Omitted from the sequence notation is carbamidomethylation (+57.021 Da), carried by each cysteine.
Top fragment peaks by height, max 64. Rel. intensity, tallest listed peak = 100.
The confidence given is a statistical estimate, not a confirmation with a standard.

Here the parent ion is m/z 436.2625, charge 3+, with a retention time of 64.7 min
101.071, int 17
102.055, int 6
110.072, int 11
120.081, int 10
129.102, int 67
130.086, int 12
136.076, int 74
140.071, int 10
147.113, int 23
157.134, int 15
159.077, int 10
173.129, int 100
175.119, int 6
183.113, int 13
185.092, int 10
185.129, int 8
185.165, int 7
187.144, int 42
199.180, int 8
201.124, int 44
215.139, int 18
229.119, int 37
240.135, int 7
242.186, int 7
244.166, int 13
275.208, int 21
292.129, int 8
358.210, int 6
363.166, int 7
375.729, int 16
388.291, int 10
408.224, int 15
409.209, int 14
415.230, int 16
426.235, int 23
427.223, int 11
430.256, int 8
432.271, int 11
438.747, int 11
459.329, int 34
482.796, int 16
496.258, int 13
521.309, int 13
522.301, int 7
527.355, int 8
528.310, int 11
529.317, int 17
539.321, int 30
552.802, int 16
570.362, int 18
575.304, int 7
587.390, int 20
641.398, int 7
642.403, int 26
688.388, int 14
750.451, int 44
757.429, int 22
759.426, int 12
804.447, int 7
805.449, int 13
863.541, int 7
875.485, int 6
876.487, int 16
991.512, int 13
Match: QTLTIYQALKK
Probability correct: 0.99
Modified residues: none
Theoretical neutral mass: 1305.7656 Da
Intensity explained: 41%
Backbone bonds with an ion: 8 of 10
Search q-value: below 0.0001
Protein: Plectin (Plec, Q9QXS1)
Residues: 3846-3856
Protein's organism: Mus musculus
Neutral mass: 1305.766 Da
Order not shown by the fragments: Q1-L3
Peak labels:
147.113: y1
275.208: y2
388.291: y3
459.329: y4
587.390: y5
750.451: y6
375.729: y6^2
863.541: y7
432.271: y7^2
482.796: y8^2
129.102: y1-H2O
130.086: y1-NH3
570.362: y5-NH3
426.235: b4-H2O
427.223: b4-NH3
539.321: b5-H2O
101.071: a1
430.256: parent-H2O^3
363.166: int YQA
136.076: Imm-Y

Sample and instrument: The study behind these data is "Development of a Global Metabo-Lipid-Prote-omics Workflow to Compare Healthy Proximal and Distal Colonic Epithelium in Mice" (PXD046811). The sample was obtained from Mus musculus. The peptides result from digestion with trypsin. Setup: Q Exactive HF-X, HCD.